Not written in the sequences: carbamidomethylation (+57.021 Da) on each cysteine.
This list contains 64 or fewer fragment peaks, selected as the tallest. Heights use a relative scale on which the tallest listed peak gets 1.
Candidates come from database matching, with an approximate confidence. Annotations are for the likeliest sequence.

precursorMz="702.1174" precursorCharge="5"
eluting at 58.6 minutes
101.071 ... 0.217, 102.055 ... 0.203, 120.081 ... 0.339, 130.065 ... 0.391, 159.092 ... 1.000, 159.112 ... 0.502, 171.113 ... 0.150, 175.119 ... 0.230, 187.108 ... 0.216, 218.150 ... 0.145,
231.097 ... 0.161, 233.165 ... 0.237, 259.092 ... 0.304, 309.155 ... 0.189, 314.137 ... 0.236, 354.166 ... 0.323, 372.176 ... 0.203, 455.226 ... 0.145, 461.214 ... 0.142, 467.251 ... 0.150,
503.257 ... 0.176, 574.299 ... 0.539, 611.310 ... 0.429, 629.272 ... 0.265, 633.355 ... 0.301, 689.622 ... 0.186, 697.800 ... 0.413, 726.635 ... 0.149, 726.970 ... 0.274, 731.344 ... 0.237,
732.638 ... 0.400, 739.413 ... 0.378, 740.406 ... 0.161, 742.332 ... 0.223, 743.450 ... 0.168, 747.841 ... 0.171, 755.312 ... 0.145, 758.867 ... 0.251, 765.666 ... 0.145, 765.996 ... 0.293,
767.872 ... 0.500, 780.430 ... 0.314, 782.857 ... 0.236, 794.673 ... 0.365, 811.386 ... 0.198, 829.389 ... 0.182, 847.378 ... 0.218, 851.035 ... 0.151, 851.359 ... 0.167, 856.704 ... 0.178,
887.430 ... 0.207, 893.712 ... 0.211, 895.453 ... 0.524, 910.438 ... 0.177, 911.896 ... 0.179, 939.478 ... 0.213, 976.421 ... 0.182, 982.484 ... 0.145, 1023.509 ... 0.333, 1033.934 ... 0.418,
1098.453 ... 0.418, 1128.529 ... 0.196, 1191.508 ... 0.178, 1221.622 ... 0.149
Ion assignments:
  175.119 y1
  629.272 y9++
  697.800 y10++
  782.857 y12++
  847.378 y13++
  911.896 y14++
  976.421 y15++
  1033.934 y16++
  689.622 y16+++
  1098.453 y17++
  732.638 y17+++
  765.666 y18+++
  1191.508 y19++
  794.673 y19+++
  856.704 y20+++
  259.092 b2
  372.176 b3
  939.478 b9
  354.166 b3-H2O
  467.251 b4-H2O
  102.055 a1
  231.097 a2
  101.071 immonium Q
  159.092 immonium W
  765.996 y18+++ M+1
Proposed peptide: EELLGPTAQWSVEDEEEAVHEQCQHERDR - 99%
Modifications: only the fixed ones
Molecular formula: C145H220N44O56S
Monoisotopic mass: 3505.5441 Da
Error: +1.9 ppm
Intensity explained: 42%
From protein: Lymphocyte-specific protein 1 (LSP1, P33241)
Residues: 14-42
Order taken from the database: L4-Q9, A18-V19, E21-D28

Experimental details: Taxon: Homo sapiens. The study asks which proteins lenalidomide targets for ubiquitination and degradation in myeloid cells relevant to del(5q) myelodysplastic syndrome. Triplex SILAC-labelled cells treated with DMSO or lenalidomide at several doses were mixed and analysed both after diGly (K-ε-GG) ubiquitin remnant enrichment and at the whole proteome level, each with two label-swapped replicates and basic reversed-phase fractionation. Sample conditions: extract: whole proteome; method: triplex SILAC (light/medium/heavy), basic reversed-phase fractionation, Q Exactive; silac mix: light DMSO, medium lenalidomide 1 uM, heavy lenalidomide 10 uM; fraction: 09. Proteolysis: trypsin. Fragmentation: HCD.